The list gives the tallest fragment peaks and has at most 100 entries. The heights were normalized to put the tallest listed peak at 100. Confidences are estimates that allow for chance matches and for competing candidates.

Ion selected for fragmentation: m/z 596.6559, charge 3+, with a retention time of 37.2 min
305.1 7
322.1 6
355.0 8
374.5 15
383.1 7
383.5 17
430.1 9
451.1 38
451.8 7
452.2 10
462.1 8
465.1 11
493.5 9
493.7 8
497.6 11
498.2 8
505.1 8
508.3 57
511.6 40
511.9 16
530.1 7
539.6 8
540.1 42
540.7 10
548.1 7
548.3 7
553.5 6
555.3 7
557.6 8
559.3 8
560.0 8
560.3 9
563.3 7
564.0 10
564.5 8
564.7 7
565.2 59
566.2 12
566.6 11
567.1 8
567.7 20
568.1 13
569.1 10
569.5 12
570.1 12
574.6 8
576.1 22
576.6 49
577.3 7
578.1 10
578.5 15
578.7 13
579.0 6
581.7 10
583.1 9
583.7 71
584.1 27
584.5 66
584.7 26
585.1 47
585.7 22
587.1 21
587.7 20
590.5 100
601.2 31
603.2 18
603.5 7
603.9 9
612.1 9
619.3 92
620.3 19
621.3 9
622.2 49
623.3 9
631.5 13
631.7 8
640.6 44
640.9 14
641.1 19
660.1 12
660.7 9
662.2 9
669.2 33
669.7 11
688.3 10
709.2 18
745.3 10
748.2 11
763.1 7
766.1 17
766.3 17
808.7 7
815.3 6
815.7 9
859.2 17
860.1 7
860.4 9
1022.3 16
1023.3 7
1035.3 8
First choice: (tmtpro)-GGSIS(-h2o)GGGYGSGGGK(tmtpro) (65%); alternatively (tmtpro)-GGS(-h2o)ISGGGYGSGGGK(tmtpro) (20%)
Protein's organism: Homo sapiens
Ions assigned for the leading candidate: 451.1 = y(1)+, 508.3 = y(2)+, 565.2 = y(3)+, 622.2 = y(4)+, 709.2 = y(5)+, 766.3 = y(6)+, 465.1 = y(7)++, 493.5 = y(8)++, 585.1 = y(11)++, 619.3 = b(4)+, 688.3 = b(5)+, 745.3 = b(6)+, 430.1 = b(8)++, 511.6 = b(9)++, 540.1 = b(10)++, 583.7 = b(11)++, 612.1 = b(12)++, 640.6 = b(13)++, 669.2 = b(14)++, 548.3 = y(3)-NH3+, 601.2 = b(4)-H2O+, 631.7 = b(13)-H2O++, 590.5 = prec-H2O+++, 566.2 = y(3)+ iso1, 620.3 = b(4)+ iso1, 623.3 = y(4)+ iso1

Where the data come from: The sample was obtained from Homo sapiens. Sample conditions: material: pluripotent stem cell chromatin; extract: anti-PCGF3+5 chromatin immunoprecipitation (RIME). The protease here was trypsin. Instrument = Orbitrap Fusion Lumos; fragmentation = CID. Fragment masses are of low resolution, good to about 0.5 m/z.